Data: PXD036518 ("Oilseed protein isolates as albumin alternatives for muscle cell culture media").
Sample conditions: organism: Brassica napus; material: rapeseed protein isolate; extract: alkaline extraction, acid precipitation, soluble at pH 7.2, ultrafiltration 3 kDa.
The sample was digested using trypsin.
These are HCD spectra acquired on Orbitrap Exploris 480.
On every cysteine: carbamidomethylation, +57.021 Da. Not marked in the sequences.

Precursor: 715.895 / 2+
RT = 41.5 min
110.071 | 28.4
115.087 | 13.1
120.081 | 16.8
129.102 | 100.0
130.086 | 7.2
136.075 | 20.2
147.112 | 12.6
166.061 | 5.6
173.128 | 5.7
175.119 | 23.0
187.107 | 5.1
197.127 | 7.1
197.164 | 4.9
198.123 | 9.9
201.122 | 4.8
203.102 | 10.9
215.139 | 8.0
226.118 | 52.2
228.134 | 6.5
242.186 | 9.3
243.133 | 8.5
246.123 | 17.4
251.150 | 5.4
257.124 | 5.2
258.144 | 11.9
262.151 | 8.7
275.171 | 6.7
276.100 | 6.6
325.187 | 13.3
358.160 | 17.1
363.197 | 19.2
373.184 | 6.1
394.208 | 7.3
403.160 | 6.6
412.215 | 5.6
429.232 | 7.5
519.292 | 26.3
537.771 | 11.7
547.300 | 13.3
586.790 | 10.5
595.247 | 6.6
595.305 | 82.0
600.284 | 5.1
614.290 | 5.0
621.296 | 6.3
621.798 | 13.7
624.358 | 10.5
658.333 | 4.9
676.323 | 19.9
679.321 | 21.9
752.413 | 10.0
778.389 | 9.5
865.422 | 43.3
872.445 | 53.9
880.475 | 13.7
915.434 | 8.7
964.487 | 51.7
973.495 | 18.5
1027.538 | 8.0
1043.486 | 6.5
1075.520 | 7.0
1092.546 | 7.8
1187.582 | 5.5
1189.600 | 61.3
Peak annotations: y1 (147.112), y2 (275.171), y4 (519.292), y5 (679.321), y6 (778.389), y7 (865.422), y8 (964.487), y9 (1092.546), y10 (1189.600), y10++ (595.305), b2 (242.186), y1-H2O (129.102), y1-NH3 (130.086), y2-NH3 (258.144), y9-NH3 (1075.520), y9-H2O++ (537.771), y10-NH3++ (586.790), internal PQV (325.187), internal PFQ (373.184), internal PQVS (412.215), immonium F (120.081)
Assignment: KIPQVSVCPFQK
Posterior probability: 99%
Molecular formula: C65H107N17O17S
Calculated monoisotopic mass: 1429.7752 Da
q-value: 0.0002
From protein: Napin-B (NAPB, P27740)
Measured neutral mass: 1429.775 Da
Termini: one end was not made by the enzyme